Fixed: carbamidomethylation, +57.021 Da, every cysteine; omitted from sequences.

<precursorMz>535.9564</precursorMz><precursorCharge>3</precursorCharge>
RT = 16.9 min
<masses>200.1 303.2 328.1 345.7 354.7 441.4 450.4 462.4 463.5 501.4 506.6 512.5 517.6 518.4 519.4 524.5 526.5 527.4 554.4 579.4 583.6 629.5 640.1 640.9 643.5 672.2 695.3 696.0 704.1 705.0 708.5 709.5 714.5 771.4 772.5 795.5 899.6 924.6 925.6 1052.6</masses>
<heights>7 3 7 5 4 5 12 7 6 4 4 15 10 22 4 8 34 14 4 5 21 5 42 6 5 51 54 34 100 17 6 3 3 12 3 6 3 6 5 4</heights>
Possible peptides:
#1 AKQLIQSEEEFKR (prob. 99%)
PTMs: none
Error: -3.0 ppm
Share of listed intensity explained: 49%
Species: Bacillus subtilis
Residues the ladder does not order: S7-E8, K12-R13
Ions assigned: 704.1 [y(11)^2], 640.1 [y(10)^2], 526.5 [y(8)^2 or a(5)], 583.6 [y(9)^2], 512.5 [y(12)^3], 450.4 [y(3)], 328.1 [b(3)], 200.1 [b(2)], 708.5 [y(5)], 924.6 [y(7)], 579.4 [y(4)], 643.5 [b(11)-H2O^2], 441.4 [b(4)], 1052.6 [y(8)], 554.4 [b(5)], 303.2 [y(2)], 709.5 [y(5) M+1]

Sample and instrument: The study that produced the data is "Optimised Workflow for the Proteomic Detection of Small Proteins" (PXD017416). Sample from Bacillus subtilis subsp. subtilis str. 168. enzyme=trypsin. The fragmentation method was CID. Fragments were measured at unit resolution, so match them within 0.5 m/z.